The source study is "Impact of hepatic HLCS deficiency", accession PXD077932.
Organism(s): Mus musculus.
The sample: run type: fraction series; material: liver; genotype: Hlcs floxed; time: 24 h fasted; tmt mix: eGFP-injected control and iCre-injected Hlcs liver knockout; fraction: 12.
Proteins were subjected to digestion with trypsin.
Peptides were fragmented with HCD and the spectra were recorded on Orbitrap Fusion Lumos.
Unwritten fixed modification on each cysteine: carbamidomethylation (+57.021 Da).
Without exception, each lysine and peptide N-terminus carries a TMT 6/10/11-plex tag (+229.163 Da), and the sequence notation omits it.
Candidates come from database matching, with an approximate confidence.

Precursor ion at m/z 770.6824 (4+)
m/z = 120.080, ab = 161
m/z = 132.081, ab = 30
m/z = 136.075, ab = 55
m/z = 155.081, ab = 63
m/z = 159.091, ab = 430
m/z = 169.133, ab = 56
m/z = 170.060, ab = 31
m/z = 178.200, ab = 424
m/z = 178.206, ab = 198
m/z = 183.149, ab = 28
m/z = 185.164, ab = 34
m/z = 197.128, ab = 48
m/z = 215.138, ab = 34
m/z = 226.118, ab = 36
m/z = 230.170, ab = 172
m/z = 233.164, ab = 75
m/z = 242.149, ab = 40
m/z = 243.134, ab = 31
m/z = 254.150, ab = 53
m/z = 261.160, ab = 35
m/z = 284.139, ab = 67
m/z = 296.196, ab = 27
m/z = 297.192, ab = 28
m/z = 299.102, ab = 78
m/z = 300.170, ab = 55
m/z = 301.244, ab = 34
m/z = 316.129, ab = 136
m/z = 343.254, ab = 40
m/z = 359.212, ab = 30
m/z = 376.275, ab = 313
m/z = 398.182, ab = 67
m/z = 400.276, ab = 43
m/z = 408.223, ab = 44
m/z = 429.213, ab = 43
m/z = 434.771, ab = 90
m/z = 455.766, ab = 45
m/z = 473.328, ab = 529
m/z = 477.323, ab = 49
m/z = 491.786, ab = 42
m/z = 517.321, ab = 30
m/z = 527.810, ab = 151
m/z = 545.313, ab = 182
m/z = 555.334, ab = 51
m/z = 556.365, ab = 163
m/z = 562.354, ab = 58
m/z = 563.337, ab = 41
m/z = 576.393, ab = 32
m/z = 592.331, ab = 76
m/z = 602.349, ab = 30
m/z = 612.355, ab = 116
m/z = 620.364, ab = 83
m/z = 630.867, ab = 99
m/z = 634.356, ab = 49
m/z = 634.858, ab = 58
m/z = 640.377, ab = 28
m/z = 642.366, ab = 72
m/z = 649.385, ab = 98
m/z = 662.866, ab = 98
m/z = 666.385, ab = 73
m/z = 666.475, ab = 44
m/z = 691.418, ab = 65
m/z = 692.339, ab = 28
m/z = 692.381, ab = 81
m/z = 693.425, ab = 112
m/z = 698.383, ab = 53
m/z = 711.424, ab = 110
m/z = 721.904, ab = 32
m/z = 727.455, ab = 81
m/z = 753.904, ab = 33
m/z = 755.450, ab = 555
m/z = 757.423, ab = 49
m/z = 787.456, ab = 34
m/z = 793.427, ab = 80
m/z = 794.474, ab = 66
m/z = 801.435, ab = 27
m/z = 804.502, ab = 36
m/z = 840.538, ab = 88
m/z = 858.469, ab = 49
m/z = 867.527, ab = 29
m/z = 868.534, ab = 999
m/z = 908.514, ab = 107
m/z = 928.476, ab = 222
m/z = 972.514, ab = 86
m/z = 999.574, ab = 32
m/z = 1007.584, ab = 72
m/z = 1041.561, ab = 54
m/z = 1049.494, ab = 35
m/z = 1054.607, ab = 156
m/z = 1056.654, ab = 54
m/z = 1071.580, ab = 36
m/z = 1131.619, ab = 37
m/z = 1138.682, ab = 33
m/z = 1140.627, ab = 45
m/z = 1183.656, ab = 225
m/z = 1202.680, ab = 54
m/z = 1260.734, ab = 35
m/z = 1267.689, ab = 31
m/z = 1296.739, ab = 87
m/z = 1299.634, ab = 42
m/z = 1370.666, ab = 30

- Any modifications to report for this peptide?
  Yes, it is modified: oxidation on M21.

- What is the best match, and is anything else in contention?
  VSEPLLWELFLQAGPVVNTHM[+15.9949]PK
ID confidence: 99%

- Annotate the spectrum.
  imm(F) 120.080
internal GP 155.081
imm(W) 159.091
internal PV-CO 169.133
internal PV 197.128
internal EL-CO 215.138
internal AGP 226.118
tag ion 230.170
internal LF-CO 233.164
internal LQ 242.149
internal EL 243.134
internal GPV 254.150
internal LF 261.160
internal PVV 296.196
internal LW 300.170
a1 301.244
internal WE 316.129
y1 376.275
internal LWE 429.213
y2 473.328
a3 517.321
b3 545.313
y3-CH4SO 556.365
y3-H2O 602.349
y3 620.364
y10-CH4SO 2+ 630.867
y9 2+ 634.356
y9 2+ iso1 634.858
b4 642.366
y10 2+ 662.866
y11-CH4SO 2+ 666.385
y4-CH4SO 693.425
y11 2+ 698.383
a5 727.455
y12-NH3 2+ 753.904
b5 755.450
y4 757.423
y5-CH4SO 794.474
a6 840.538
y5 858.469
b6 868.534
y6-CH4SO 908.514
y6 972.514
y7-CH4SO 1007.584
b7 1054.607
y7 1071.580
b8 1183.656
b9 1296.739

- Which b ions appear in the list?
  b3, b4, b5, b6, b7, b8 and b9.

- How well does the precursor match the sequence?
  With a calculated m/z of 770.6818, the error comes to +0.7 ppm.

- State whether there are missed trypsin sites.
  It has none.

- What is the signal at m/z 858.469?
  The ion observed at m/z 858.469 is y5. It represents the last 5 residues (THMPK), charge 1+.